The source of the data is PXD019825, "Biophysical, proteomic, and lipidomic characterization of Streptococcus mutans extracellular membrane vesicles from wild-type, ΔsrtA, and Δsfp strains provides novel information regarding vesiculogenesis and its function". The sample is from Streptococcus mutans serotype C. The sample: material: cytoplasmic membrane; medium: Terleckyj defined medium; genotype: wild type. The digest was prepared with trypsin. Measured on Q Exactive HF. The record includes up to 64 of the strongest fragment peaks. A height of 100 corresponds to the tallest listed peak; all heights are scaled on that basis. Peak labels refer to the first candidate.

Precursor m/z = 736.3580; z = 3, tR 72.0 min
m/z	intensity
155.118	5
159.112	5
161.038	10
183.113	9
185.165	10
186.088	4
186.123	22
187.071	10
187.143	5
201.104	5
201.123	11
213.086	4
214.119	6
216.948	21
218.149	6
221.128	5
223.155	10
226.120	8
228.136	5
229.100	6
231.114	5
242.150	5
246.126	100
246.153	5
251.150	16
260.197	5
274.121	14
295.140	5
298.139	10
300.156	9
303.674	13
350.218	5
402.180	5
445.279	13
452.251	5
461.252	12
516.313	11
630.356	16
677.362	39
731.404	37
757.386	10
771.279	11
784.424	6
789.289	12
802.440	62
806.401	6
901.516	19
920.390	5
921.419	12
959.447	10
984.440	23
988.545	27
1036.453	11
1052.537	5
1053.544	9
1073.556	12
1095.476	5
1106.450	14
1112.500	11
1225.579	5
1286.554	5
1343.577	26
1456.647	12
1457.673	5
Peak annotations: 218.149 -> y2 +AK | 183.113 -> y3²⁺ +F | 452.251 -> y4 +S | 677.362 -> y6 +PQ | 806.401 -> y7 +E | 921.419 -> y8 +D | 1036.453 -> y9 +D | 1286.554 -> y11 +SY | 1343.577 -> y12 +G | 1456.647 -> y13 +I | 274.121 -> b2 +C[Carbamidomethyl]I | 402.180 -> b3 +Q | 461.252 -> b8²⁺ | 201.123 -> y2-NH3 | 246.126 -> a2 | 350.218 -> int(VLH)
Best match: C[Carbamidomethyl]IQVLHIGSYDDEPQSFAK (confidence 90%)
Mods: carbamidomethylation on C1
Mass error: +7.1 ppm
Cleavages seen: 12 of 18
Protein: GyrI-like domain-containing protein (IGS65_001320, A0AAX1K304)
Position in protein: 148-166
Taxon: Streptococcus mutans
Measured neutral mass: 2206.052 Da
Residues the ladder does not order: C1-I2, V4-H6, S9-Y10, P14-Q15, A18-K19
Likely also present: SGETEDSTIADISVATNAGQIK (3+, m/z 736.36): 260.197 -> y2 | 445.279 -> y4 | 516.313 -> y5 | 630.356 -> y6 | 731.404 -> y7 | 802.440 -> y8 | 988.545 -> y10 | 1106.450 -> b11